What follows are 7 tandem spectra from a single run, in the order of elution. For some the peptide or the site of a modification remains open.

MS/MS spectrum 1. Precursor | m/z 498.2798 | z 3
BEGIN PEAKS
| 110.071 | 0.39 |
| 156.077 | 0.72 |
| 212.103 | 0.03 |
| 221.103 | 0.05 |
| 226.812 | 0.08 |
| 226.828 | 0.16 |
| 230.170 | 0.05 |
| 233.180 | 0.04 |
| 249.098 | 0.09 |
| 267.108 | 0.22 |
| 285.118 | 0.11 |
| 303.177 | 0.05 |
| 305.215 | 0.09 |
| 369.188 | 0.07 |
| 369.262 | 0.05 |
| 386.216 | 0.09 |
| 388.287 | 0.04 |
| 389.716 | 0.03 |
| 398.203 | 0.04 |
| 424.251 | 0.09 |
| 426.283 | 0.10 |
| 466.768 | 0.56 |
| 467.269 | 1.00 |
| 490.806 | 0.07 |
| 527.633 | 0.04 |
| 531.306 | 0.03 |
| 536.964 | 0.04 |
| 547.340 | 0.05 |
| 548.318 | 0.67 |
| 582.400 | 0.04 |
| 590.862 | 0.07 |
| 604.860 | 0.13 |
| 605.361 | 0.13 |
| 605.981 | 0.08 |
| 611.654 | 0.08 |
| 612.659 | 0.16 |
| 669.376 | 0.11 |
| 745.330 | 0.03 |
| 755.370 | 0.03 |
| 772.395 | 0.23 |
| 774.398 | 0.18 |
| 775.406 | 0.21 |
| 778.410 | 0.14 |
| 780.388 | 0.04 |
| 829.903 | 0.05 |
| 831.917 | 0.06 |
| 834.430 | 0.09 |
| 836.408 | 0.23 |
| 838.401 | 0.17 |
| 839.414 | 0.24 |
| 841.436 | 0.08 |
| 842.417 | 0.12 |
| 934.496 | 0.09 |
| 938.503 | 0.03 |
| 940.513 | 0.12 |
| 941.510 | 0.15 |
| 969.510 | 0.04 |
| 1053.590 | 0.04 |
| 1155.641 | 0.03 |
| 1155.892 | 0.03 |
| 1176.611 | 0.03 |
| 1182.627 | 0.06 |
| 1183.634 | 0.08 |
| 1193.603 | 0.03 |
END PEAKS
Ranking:
- (tmtpro)-K(tmtpro)NEDIEH (prob. 99%)
Error: -0.2 ppm | Matched intensity: 33% | Bond coverage: 6 of 6 | Neutral mass: 1491.818 Da | Termini: one end was not made by the enzyme
Assigned peaks:
ion	m/z
H immonium	110.07
y1	156.08
y2-H2O	267.11
y2	285.12
intact tag	305.22
b1²⁺	369.26
y3	398.20
b2²⁺	426.28
b3²⁺	490.81
b4²⁺	548.32
b5²⁺	604.86
b5²⁺ 13C	605.36
b6²⁺	669.38

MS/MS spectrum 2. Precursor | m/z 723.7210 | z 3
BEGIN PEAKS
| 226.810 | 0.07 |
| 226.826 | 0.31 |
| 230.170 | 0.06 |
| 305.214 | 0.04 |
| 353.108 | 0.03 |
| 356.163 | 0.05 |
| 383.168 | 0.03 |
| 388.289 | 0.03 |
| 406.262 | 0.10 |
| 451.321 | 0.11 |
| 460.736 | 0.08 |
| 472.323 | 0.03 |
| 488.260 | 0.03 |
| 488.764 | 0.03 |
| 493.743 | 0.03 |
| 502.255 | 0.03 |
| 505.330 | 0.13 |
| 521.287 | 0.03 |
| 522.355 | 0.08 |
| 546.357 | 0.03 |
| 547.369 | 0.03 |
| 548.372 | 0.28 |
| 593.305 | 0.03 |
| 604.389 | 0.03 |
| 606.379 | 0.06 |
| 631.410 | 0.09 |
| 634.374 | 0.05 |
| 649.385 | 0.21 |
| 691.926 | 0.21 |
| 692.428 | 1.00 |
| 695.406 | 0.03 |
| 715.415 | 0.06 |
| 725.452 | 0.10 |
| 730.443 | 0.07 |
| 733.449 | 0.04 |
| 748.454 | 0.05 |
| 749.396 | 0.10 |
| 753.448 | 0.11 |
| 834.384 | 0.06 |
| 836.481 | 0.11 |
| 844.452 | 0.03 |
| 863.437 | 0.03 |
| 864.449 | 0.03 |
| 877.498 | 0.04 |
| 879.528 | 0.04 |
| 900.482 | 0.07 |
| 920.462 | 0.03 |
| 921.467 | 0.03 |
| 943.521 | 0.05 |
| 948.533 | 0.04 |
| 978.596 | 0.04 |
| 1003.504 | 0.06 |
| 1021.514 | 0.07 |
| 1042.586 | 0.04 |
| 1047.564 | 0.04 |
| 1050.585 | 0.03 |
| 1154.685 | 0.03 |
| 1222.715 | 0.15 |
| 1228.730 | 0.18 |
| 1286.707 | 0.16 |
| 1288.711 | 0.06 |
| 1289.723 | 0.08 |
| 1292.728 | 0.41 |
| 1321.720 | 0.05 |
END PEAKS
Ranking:
- (tmtpro)-SELDNGTVTAEVES(-h2o)K(tmtpro) (prob. 55%)
- (tmtpro)-SELDNGTVTAEVE(-h2o)SK(tmtpro) (prob. 35%)
The fragments leave the site open.
Neutral mass: 2168.141 Da
Assigned peaks for the first candidate:
ion	m/z
intact tag	305.21
y1	451.32
b2	521.29
a3	606.38
b3	634.37
y3	649.39
y4-H2O	730.44
y4	748.45
b4	749.40
b5	863.44
y5	877.50
b6	920.46
b6 13C	921.47
y6	948.53
b7-H2O	1003.50
b7	1021.51
y10-H2O	1288.71
y10-H2O 13C	1289.72

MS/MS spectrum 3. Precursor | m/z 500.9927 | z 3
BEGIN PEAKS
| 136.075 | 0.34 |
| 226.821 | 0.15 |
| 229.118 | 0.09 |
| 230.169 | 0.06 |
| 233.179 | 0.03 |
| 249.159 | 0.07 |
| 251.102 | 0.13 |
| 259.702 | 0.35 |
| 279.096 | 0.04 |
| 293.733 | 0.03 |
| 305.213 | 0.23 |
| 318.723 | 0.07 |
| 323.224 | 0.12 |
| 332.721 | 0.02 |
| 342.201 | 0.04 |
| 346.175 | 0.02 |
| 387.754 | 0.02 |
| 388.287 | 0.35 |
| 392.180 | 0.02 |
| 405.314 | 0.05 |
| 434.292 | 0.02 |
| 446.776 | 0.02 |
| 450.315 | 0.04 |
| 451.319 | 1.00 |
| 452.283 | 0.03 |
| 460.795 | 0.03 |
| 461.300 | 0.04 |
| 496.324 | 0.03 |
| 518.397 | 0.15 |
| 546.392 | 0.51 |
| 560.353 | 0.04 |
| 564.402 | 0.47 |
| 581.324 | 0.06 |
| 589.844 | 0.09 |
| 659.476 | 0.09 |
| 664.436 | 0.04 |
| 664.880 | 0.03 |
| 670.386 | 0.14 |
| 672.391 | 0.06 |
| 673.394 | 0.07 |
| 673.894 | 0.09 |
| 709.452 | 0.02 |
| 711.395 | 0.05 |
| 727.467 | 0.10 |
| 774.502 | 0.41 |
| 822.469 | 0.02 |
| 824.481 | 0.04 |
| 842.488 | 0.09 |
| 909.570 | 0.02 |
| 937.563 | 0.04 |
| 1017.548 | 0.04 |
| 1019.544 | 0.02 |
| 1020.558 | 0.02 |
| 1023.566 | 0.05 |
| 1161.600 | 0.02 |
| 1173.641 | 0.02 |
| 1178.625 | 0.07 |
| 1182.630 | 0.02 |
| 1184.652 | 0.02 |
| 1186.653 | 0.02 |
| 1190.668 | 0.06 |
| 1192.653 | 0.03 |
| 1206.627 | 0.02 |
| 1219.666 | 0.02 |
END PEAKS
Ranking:
- K(tmtpro)LLDYLK(tmtpro) (prob. 50%)
- K(tmtpro)IIDYIK(tmtpro) (prob. 25%)
Leucine and isoleucine cannot be told apart here.
Neutral mass: 1499.956 Da
Assigned peaks for the first candidate:
ion	m/z
Y immonium	136.08
int(LD)	229.12
int(DY-CO)	251.10
int(DY)	279.10
intact tag	305.21
int(LLD)	342.20
b4²⁺	387.75
int(LDY)	392.18
a1	405.31
y1-NH3	434.29
y1	451.32
a2	518.40
b2	546.39
y2	564.40
b3	659.48
y3-H2O	709.45
y3	727.47
b4	774.50
y4-H2O	824.48
y4	842.49
a5	909.57
b5	937.56

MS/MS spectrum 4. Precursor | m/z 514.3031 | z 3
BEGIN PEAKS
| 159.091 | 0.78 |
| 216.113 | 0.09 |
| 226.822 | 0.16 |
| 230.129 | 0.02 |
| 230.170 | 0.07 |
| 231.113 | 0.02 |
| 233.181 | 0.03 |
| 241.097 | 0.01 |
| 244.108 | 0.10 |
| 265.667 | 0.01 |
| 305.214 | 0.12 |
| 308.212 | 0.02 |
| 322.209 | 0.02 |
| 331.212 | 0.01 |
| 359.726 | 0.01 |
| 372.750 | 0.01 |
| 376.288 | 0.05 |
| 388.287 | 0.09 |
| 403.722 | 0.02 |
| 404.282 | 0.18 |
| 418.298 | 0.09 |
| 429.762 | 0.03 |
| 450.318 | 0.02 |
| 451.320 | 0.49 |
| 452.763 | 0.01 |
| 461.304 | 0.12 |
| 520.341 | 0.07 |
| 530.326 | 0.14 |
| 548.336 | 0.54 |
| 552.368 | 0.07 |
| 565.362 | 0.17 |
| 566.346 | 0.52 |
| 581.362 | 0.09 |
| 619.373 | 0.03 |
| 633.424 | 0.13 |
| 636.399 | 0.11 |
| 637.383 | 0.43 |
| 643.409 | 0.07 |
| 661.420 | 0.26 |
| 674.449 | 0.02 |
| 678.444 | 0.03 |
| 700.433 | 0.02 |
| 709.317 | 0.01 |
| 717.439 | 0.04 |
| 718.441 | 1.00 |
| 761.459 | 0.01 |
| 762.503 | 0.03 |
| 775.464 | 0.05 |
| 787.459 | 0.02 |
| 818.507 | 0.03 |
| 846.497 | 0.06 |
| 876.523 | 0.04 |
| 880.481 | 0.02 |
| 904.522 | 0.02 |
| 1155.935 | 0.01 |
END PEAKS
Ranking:
- (tmtpro)-VGSLGWAN(deam)K(tmtpro) (prob. 99%)
Error: -2.0 ppm | Matched intensity: 79% | Bond coverage: 8 of 8 | Neutral mass: 1539.887 Da
Assigned peaks:
ion	m/z
W immonium	159.09
int(GW-CO)	216.11
int(GW)	244.11
intact tag	305.21
a1	376.29
y4-NH3²⁺	403.72
b1	404.28
y1	451.32
b2	461.30
a3	520.34
b3-H2O	530.33
b3	548.34
y2	566.35
y3-H2O	619.37
a4	633.42
y3	637.38
b4-H2O	643.41
b4	661.42
b5-H2O	700.43
b5	718.44
a6	876.52
y5	880.48
b6	904.52

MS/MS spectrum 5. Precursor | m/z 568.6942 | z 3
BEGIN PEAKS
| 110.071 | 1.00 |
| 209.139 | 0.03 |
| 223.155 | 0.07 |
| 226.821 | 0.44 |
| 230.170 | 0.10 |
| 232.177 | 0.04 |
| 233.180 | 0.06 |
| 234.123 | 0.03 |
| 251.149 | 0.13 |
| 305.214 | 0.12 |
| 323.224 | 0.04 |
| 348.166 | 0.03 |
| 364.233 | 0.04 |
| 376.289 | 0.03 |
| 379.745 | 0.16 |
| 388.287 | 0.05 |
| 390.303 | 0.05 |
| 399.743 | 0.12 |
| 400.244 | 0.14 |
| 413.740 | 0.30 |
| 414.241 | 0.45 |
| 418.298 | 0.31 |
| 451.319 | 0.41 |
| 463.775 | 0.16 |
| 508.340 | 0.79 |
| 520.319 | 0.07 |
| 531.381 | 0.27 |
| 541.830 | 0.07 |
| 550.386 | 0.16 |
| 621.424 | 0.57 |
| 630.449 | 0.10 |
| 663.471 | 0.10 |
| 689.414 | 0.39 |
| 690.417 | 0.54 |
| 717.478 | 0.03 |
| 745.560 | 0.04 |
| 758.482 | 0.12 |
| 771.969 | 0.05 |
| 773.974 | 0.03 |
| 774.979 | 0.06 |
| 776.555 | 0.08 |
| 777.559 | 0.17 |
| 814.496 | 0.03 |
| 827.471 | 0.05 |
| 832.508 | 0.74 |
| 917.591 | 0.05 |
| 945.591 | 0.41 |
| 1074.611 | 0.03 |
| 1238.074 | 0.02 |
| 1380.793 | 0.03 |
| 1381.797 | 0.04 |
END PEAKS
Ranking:
- (tmtpro)-IIVSDLHLGK(tmtpro) as its M+1 isotope (prob. 99%)
Matched intensity: 58% | Bond coverage: 9 of 9 | Neutral mass: 1703.061 Da (M+1 peak)
Assigned peaks:
ion	m/z
H immonium	110.07
int(LH-CO)	223.16
int(LH)	251.15
intact tag	305.21
int(LHL)	364.23
y4²⁺	379.75
a1	390.30
b1	418.30
y1	451.32
y2	508.34
b2	531.38
b7²⁺	541.83
y3	621.42
b3	630.45
b4	717.48
y4	758.48
b5-H2O	814.50
b5	832.51
a6	917.59
b6	945.59

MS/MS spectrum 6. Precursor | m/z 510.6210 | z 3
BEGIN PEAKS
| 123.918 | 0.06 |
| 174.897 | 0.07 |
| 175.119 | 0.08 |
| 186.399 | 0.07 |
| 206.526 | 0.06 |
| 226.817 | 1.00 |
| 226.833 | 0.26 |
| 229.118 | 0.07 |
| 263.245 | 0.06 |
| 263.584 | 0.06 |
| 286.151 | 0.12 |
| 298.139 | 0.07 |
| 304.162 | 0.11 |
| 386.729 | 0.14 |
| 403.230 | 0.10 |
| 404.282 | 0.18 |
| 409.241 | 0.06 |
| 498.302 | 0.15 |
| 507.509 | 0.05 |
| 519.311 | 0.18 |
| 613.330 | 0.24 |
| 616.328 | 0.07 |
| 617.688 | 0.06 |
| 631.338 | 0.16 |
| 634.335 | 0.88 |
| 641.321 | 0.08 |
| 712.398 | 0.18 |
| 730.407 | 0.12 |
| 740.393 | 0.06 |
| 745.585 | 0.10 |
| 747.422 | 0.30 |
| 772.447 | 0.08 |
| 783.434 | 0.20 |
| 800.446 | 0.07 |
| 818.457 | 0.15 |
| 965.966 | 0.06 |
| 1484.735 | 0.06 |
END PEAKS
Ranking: unknown
Neutral mass: 1528.841 Da

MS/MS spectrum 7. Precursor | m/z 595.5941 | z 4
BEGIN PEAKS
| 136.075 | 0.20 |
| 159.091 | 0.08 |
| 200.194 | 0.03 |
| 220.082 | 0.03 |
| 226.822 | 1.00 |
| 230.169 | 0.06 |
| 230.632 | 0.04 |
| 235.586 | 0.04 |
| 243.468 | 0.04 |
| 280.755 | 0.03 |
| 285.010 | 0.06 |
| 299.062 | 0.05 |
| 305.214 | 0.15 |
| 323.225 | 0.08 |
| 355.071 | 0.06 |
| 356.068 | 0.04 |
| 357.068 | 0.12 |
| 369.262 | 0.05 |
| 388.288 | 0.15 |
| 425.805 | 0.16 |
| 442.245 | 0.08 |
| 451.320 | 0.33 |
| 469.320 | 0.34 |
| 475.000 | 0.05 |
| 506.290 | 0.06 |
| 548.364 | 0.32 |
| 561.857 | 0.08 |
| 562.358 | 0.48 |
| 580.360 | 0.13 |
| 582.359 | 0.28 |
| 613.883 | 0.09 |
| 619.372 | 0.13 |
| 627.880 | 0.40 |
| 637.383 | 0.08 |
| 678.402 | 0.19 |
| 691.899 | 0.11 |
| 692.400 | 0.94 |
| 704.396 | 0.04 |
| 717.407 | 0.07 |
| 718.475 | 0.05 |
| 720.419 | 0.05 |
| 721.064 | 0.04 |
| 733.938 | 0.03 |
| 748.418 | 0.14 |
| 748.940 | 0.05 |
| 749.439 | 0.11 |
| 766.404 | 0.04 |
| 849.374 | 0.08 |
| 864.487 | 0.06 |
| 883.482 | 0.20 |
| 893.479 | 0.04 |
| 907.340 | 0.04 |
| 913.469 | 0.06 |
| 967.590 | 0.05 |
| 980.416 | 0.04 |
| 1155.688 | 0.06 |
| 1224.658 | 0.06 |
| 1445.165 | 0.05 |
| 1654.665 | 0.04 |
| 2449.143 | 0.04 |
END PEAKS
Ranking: no reliable match
Neutral mass: 2378.347 Da

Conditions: Proteins were subjected to digestion with trypsin. The measurements were made on Orbitrap Fusion Lumos.